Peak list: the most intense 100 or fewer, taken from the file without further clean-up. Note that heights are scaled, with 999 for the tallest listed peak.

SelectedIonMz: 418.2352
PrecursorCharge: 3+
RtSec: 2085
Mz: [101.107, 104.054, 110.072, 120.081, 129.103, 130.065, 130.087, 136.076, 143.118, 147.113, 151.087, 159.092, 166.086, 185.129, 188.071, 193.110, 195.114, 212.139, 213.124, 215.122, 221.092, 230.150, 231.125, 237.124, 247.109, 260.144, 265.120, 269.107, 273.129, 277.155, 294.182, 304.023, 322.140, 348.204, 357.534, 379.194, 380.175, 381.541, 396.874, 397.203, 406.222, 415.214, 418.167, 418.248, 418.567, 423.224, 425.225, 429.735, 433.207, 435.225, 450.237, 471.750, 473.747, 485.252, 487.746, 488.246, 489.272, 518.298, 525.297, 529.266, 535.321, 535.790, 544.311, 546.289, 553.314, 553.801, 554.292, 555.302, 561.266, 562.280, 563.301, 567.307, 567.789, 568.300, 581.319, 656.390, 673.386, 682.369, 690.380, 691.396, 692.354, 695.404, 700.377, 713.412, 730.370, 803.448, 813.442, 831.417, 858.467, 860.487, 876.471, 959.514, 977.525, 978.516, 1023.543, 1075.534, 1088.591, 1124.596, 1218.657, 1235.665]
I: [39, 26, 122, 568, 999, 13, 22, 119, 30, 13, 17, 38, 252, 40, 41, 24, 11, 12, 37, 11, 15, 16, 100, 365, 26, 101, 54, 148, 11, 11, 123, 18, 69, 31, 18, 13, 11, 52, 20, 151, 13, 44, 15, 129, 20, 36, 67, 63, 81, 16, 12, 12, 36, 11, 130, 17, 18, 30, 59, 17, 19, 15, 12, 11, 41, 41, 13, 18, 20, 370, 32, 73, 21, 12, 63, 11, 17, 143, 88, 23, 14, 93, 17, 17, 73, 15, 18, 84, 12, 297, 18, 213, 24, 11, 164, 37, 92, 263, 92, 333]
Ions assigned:
mz,ion
166.086,y1+
294.182,y2+
425.225,y3+
562.280,y4+
690.380,y5+
803.448,y6+
860.487,y7+
1023.543,y8+
1124.596,y9+
230.150,b2+
450.237,b4+
959.514,b8+
544.311,b9++
277.155,y2-NH3+
273.129,y4-NH3++
553.801,y9-H2O++
554.292,y9-NH3++
212.139,b2-H2O+
213.124,b2-NH3+
433.207,b4-NH3+
546.289,b5-NH3+
406.222,b7-NH3++
471.750,b8-NH3++
535.790,b9-NH3++
101.107,a1+
221.092,int(YG)
237.124,int(TY-CO)
247.109,int(TY-H2O)
260.144,int(MK)
265.120,int(TY)
269.107,int(HM)
322.140,int(TYG)
397.203,int(KHM)
435.225,int(TYGI)
525.297,int(KHMK)
104.054,immonium M
110.072,immonium H
120.081,immonium F
136.076,immonium Y
Leading candidate: KTYGIKHMKF
ID confidence: 99%
Also possible: none in contention
Bond coverage: 9 of 9
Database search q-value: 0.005
Source protein: GPI-anchor transamidase (PIGK, Q92643)
Position in protein: 384-393
Precursor neutral mass: 1251.684 Da
Stretches of unproven order: none

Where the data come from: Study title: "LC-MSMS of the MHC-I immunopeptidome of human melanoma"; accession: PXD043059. Taxonomy: Homo sapiens. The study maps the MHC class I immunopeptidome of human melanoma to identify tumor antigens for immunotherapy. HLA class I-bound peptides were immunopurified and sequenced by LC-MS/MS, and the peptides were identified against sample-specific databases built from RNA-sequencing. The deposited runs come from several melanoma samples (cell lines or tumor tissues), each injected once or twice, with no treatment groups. Conditions of this sample: extract: MHC class I immunoprecipitated peptides. These are peptides measured without any protease digest. Measured on orbitrap.